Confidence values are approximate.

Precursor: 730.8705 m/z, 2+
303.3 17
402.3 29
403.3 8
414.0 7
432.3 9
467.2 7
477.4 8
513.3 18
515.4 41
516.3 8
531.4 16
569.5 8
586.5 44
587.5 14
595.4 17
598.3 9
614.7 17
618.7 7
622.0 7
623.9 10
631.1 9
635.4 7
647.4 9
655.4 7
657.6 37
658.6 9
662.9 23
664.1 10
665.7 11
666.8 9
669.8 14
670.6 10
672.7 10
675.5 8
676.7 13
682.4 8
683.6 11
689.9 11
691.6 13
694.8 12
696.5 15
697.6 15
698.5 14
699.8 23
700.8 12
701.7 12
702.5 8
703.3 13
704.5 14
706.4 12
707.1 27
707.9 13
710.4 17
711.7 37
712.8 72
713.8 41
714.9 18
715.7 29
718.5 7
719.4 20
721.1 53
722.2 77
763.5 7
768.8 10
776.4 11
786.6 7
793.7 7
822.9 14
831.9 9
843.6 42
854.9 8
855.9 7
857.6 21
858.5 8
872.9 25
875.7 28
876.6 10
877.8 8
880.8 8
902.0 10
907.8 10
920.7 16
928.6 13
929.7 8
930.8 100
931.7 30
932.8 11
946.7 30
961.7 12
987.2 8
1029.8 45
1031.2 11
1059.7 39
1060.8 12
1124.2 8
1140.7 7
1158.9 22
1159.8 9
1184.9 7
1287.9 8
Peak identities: 402.3: y3, 515.4: y4, 586.5: y5, 657.6: y6, 843.6: y8, 930.8: y9, 1029.8: y10, 432.3: b5, 531.4: b6, 618.7: b7, 875.7: b10, 946.7: b11, 1059.7: b12, 513.3: b6-H2O, 786.6: b9-H2O, 857.6: b10-H2O, 928.6: b11-H2O, 303.3: b4 or y2, 1158.9: y11 or b13, 722.2: precursor-H2O++, 403.3: y3 13C, 516.3: y4 13C, 587.5: y5 13C, 658.6: y6 13C, 858.5: b10-H2O 13C, 876.6: b10 13C, 929.7: b11-H2O 13C, 931.7: y9 13C, 1060.8: b12 13C
Call: ASGSEVSDAAALVQR
P(correct): 99%
PTMs: none
Elemental formula: C59H101N19O24
Mass error: -0.2 ppm
Explained intensity: 43%
Bonds covered: 7 of 14
Precursor neutral mass: 1459.726 Da

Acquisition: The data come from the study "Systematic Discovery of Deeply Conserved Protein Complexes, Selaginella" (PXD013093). The biological source of the sample is Selaginella moellendorffii. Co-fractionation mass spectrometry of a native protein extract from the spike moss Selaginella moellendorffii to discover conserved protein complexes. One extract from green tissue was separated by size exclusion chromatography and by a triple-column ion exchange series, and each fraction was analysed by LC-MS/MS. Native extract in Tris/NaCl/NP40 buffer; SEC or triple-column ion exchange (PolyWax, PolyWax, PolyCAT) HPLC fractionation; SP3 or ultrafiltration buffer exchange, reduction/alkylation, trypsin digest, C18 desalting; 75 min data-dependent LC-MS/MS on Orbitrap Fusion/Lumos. The sample: run type: fraction series; material: green tissue; extract: native protein extract, size exclusion chromatography; fraction: SEC fraction 03. Digestion protease: trypsin. Tandem mass spectra were obtained on Orbitrap Fusion Lumos. Fragment tolerance: 0.5 m/z.